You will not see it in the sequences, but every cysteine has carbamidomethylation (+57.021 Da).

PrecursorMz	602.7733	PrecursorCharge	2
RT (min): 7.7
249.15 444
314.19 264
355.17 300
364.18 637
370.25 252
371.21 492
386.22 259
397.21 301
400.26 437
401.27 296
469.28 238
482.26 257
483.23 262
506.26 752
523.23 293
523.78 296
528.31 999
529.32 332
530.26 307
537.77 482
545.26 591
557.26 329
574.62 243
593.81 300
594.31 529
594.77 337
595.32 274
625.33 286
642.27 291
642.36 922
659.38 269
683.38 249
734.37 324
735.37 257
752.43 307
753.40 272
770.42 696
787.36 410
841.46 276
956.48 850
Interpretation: SALQQNQADTE (firm)
Formula: C47H77N15O22; Mass error: -3.9 ppm; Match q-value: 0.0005; Protein: Ypt/Rab-type GTPase YPT7 (YPT7, P32939); Order taken from the database: S1-Q4, T10-E11
Peak assignments:
249.15 444 (y2)
314.19 264 (?)
355.17 300 (?)
364.18 637 (y3)
370.25 252 (?)
371.21 492 (?)
386.22 259 (?)
397.21 301 (?)
400.26 437 (b4)
401.27 296 (?)
469.28 238 (?)
482.26 257 (?)
483.23 262 (?)
506.26 752 (?)
523.23 293 (?)
523.78 296 (?)
528.31 999 (b5)
529.32 332 (b5 isotope)
530.26 307 (?)
537.77 482 (?)
545.26 591 (?)
557.26 329 (?)
574.62 243 (?)
593.81 300 (precursor-H2O(2+))
594.31 529 (?)
594.77 337 (?)
595.32 274 (?)
625.33 286 (b6-NH3)
642.27 291 (?)
642.36 922 (b6)
659.38 269 (y6-H2O)
683.38 249 (?)
734.37 324 (?)
735.37 257 (?)
752.43 307 (b7-H2O)
753.40 272 (?)
770.42 696 (b7)
787.36 410 (?)
841.46 276 (b8)
956.48 850 (b9)

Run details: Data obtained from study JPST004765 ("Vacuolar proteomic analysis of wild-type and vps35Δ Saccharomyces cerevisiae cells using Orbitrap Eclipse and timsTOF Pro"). The material is from Saccharomyces cerevisiae. Conditions of this sample: strain: BY4741; material: isolated vacuoles; genotype: vps35 deletion; time: stationary phase. Digestion protease: trypsin. The fragment scans are low resolution (about ±0.5 m/z).